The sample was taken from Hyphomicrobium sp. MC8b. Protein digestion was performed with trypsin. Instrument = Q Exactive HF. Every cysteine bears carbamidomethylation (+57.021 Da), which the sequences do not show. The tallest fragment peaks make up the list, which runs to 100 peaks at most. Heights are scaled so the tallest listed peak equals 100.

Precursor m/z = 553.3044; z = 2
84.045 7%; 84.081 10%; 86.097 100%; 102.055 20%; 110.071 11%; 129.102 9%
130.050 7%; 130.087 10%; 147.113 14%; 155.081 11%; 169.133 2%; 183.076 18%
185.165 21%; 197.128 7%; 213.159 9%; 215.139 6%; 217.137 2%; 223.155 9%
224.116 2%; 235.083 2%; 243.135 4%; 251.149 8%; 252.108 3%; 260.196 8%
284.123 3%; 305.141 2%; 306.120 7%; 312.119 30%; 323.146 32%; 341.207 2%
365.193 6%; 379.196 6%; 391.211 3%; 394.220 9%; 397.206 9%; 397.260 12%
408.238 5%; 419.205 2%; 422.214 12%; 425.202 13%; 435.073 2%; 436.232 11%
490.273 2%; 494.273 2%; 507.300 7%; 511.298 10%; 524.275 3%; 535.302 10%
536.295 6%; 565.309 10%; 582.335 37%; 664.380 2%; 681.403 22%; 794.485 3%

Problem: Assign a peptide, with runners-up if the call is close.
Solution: (-17.03)-QAELVAQHVK, very high, 99%

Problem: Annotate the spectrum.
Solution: 84.045 is a1, 84.081 is imm K-NH3, 86.097 is imm L/I, 102.055 is imm E, 110.071 is imm H, 129.102 is y1-H2O, 130.087 is y1-NH3, 147.113 is y1, 155.081 is a2, 183.076 is b2, 185.165 is int(LV-CO), 213.159 is int(LV), 215.139 is int(EL-CO), 243.135 is int(EL), 284.123 is a3, 312.119 is b3, 341.207 is y6++, 365.193 is int(QHV), 397.206 is a4, 425.202 is b4, 436.232 is int(VAQH), 494.273 is y4-NH3, 511.298 is y4, 524.275 is b5, 565.309 is y5-NH3, 582.335 is y5, 664.380 is y6-NH3, 681.403 is y6, 794.485 is y7